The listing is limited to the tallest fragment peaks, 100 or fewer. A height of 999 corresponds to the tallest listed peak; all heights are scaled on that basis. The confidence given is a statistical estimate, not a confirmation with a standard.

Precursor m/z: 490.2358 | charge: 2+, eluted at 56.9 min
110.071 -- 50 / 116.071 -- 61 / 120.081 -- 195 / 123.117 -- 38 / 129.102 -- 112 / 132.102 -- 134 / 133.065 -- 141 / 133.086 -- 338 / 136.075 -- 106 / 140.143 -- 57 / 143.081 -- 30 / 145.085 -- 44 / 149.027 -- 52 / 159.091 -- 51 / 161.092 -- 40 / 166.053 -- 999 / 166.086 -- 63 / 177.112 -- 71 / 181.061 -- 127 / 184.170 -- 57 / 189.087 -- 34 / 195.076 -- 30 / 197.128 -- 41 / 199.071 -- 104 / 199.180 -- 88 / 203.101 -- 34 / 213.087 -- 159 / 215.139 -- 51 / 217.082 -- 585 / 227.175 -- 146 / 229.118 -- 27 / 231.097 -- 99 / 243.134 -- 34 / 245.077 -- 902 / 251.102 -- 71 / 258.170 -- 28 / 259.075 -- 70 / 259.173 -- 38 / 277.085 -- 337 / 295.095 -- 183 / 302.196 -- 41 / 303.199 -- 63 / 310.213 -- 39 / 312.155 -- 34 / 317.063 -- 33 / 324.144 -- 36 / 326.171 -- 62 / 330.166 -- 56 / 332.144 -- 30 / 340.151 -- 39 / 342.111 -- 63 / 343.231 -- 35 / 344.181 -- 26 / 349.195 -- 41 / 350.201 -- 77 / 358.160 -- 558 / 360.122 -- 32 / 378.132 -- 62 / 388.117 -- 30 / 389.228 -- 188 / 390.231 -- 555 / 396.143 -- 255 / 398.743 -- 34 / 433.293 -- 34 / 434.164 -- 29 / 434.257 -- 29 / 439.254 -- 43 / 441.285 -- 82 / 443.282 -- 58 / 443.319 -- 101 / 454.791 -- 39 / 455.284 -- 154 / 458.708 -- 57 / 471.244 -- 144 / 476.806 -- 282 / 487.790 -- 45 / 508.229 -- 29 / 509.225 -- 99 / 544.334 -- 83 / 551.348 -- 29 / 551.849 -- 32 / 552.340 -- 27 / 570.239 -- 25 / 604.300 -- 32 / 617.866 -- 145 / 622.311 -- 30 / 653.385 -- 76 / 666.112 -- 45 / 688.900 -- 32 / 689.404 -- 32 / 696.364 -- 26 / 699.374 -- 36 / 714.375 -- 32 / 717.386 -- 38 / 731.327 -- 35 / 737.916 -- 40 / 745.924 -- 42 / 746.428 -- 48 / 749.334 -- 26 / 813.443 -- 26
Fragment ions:
ion	m/z
y1 +M[Oxidation]	166.053
y2 +E	295.095
y3 +T	396.143
y4 +L	509.225
y5 +L	622.311
b2 +DE	245.077
b3 +L	358.160
b4 +L	471.244
y2-CH4SO	231.097
y2-H2O	277.085
y3-CH4SO	332.144
y3-H2O	378.132
y5-H2O	604.300
y6-H2O	717.386
b3-H2O	340.151
a2	217.082
a3	330.166
internal LT-H2O	197.128
internal LL-CO	199.180
internal LT	215.139
internal LL	227.175
internal EL	243.134
internal LTE-H2O	326.171
internal LTE	344.181
Sequence: DELLLTEM[Oxidation] (prob. 0.99)
Modified residues: oxidation on M8
Backbone bonds with an ion: 6 of 7
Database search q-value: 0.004
Protein match: Exosome RNA helicase MTR4 (MTREX, P42285)
Position in protein: 884-891
Measured neutral mass: 978.457 Da

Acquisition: The sample material stems from Homo sapiens. Recorded for this sample: strain: LP-1; material: cell line MHC class I immunopeptides; extract: sequential acetonitrile elution (mix). No digest: the peptides were measured without adding a protease. Acquisition details: instrument Q Exactive, fragmentation HCD.